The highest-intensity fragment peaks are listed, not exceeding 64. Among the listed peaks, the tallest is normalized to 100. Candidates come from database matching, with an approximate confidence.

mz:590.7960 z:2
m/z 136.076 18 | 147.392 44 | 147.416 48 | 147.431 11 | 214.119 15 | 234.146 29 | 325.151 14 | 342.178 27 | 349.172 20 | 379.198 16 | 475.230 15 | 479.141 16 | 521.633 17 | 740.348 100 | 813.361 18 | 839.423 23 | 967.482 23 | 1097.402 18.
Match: VNQVYDIDSK, 99%
PTMs: none
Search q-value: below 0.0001
Protein match: Nuclear export mediator factor NEMF (LOC113504953, A0A7E5WRL0)
Labelled peaks: 234.146 y2, 349.172 y3, 740.348 y6, 839.423 y7, 967.482 y8, 214.119 b2, 342.178 b3, 325.151 b3-NH3, 136.076 imm Y

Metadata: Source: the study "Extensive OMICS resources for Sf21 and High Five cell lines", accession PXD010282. The study's record names Spodoptera frugiperda and Trichoplusia ni. The sample: strain: High Five; material: cells; extract: tryptic peptides, high pH reversed-phase prefractionated; method: MaxQuant Andromeda peak list, HCD FTMS. Peptides were generated by digestion with trypsin. Peaks come from MaxQuant's processed lists, in which most multiply charged fragments are given as 1+.